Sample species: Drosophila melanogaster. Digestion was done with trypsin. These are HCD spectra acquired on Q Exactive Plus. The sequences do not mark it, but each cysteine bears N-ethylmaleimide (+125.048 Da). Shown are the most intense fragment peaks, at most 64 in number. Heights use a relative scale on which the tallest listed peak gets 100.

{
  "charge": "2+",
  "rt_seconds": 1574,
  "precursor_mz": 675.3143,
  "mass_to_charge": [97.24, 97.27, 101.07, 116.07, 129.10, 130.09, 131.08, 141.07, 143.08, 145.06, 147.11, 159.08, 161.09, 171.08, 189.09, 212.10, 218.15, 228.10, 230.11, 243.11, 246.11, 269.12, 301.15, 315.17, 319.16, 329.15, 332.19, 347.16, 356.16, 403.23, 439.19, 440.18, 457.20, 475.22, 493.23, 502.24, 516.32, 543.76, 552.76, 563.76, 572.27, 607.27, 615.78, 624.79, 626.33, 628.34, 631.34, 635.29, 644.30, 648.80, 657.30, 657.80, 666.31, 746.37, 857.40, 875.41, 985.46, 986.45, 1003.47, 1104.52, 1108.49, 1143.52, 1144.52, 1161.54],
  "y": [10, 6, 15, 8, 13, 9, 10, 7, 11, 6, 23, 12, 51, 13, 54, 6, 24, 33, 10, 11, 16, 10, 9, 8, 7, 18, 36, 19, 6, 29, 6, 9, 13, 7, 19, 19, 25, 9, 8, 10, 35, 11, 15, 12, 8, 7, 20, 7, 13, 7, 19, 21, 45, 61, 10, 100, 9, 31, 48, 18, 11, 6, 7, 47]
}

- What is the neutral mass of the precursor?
  The calculation (m/z − 1.00728) × 2 returns 1348.614 Da.

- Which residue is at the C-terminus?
  Lysine, K.

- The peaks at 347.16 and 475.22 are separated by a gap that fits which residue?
  Observed 128.06, residue mass 128.06, matched to glutamine (Q).

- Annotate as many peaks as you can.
  147.11 is y1+, 218.15 is y2+, 332.19 is y3+, 403.23 is y4+, 516.32 is y5+, 631.34 is y6+, 746.37 is y7+, 875.41 is y8+, 1003.47 is y9+, 502.24 is y9++, 1104.52 is y10+, 552.76 is y10++, 1161.54 is y11+, 624.79 is y12++, 189.09 is b2+, 246.11 is b3+, 347.16 is b4+, 475.22 is b5+, 129.10 is y1-H2O+, 130.09 is y1-NH3+, 315.17 is y3-NH3+, 857.40 is y8-H2O+, 985.46 is y9-H2O+, 986.45 is y9-NH3+, 493.23 is y9-H2O++, 543.76 is y10-H2O++, 1143.52 is y11-H2O+, 1144.52 is y11-NH3+, 572.27 is y11-H2O++, 615.78 is y12-H2O++, 171.08 is b2-H2O+, 228.10 is b3-H2O+, 329.15 is b4-H2O+, 457.20 is b5-H2O+, 161.09 is a2+, 319.16 is a4+, 666.31 is parent-H2O++, 131.08 is int GT-CO, 141.07 is int GT-H2O, 145.06 is int SG, 159.08 is int GT, 212.10 is int TQ-H2O, 230.11 is int TQ, 101.07 is Imm-Q

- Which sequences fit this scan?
  1) TSGTQEDN(deam)LANAK (0.99)

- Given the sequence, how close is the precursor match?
  Theoretical m/z = 675.3126, thus error = +2.5 ppm.